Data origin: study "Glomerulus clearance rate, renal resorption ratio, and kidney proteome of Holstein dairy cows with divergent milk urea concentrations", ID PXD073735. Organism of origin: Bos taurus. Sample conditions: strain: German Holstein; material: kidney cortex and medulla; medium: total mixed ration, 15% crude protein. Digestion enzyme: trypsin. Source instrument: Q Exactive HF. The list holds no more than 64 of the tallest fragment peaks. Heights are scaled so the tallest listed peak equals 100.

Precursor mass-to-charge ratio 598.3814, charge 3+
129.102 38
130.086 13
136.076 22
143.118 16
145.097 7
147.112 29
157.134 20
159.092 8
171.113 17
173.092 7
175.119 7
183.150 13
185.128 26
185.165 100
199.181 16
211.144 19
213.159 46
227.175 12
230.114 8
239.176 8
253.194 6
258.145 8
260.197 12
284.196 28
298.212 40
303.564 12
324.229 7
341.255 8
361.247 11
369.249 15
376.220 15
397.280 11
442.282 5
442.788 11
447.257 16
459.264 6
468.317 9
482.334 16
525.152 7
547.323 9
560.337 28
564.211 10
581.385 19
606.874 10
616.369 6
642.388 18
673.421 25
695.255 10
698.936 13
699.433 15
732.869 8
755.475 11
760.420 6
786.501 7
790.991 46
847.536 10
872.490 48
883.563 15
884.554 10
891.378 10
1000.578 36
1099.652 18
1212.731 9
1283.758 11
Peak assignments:
129.102 → y1-18
130.086 → y1-17
147.112 → y1
157.134 → internal LA-28
159.092 → immonium W
185.128 → internal LA
185.165 → a2
199.181 → internal LL-28
213.159 → b2
227.175 → internal LL
260.197 → y2
284.196 → b3
298.212 → internal LAL
341.255 → internal LVK
361.247 → y3
369.249 → internal ALLA
397.280 → b4
547.323 → y4
606.874 → y10^2
642.388 → y11^2
698.936 → y12^2
699.433 → y12^2 M+1
755.475 → y13^2
790.991 → y14^2
847.536 → y15^2
872.490 → y7
1000.578 → y8
1099.652 → y9
1212.731 → y10
1283.758 → y11
Rank 1: VLALLALVKPEVWTLK
Confidence in the match: confident
Formula: C88H149N19O20
Precursor error: -0.1 ppm
Cleavages seen: 13 of 15
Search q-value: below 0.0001
Taxon: Bos taurus
Measured neutral mass: 1792.122 Da
Order taken from the database: P10-V12